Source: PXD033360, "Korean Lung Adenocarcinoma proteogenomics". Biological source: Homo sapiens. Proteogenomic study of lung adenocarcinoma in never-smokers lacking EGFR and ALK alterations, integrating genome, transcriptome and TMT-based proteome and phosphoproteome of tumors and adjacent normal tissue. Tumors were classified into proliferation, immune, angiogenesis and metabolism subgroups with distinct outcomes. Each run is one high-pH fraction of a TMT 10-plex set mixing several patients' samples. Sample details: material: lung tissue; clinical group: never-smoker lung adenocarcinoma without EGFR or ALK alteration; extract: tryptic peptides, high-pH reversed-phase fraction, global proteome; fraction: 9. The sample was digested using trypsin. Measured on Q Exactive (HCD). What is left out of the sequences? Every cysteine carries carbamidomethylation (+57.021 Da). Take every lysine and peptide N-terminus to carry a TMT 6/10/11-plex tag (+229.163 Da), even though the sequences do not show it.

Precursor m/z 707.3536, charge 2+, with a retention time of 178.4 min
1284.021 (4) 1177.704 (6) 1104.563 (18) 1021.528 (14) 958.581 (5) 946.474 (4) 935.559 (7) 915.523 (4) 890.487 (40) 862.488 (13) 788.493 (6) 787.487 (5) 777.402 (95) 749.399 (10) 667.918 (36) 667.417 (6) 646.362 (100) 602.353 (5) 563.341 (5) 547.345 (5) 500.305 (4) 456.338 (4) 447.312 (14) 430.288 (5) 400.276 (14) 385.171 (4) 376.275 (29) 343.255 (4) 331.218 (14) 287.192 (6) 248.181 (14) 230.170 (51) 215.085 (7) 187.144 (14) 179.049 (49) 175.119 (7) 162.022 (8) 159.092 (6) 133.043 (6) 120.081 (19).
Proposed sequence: TVTDMLMTIC
Confidence: confident
Calculated mass: 1412.6916 Da
Precursor error: +0.7 ppm
Cleavages seen: 7 of 9
Taxon: Homo sapiens
Precursor neutral mass: 1412.693 Da
Residues whose order the peaks leave open: T3-D4, T8-I9
What each peak is: imm C(cam) at 133.043, y1 at 179.049, whole tag at 230.170, b1 at 331.218, b2 at 430.288, b4 at 646.362, b5 at 777.402, a6 at 862.488, b6 at 890.487, b7 at 1021.528, b8-H2O at 1104.563